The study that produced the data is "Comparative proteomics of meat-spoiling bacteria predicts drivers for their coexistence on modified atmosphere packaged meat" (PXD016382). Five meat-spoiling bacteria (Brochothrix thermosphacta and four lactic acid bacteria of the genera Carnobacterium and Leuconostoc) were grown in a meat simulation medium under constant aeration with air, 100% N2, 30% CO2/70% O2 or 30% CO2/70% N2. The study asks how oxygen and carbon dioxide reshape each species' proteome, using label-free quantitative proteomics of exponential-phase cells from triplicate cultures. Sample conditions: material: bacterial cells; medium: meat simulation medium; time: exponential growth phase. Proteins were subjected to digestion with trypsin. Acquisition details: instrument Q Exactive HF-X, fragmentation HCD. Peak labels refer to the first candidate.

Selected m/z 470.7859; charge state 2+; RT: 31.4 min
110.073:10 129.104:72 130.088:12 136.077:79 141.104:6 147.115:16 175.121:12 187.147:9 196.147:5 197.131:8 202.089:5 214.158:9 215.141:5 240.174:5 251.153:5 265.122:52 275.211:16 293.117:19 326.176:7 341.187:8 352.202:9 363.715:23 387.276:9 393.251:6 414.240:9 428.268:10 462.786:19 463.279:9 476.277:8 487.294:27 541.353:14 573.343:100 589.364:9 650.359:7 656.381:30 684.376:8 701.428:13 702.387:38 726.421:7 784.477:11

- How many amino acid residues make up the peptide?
  Length: 8 residues.

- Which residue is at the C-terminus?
  Lysine, symbol K.

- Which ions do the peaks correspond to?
    147.115 y1 +K
  476.277 y4 +LTD
  589.364 y5 +I
  726.421 y6 +H
  363.715 y6(2+)
  414.240 y7(2+) +T
  215.141 b2 +LT
  352.202 b3 +H
  129.104 y1-H2O
  130.088 y1-NH3
  197.131 b2-H2O
  187.147 a2
  110.073 Imm-H

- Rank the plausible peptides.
  LTHILTDK 0.90

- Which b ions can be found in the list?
  b2 and b3.

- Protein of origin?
  DUF1003 domain-containing protein (KII88_08215, A0AB35G0L8, Leuconostoc gelidum), residues 80 to 87 (not unique: other genes encoding it, 3).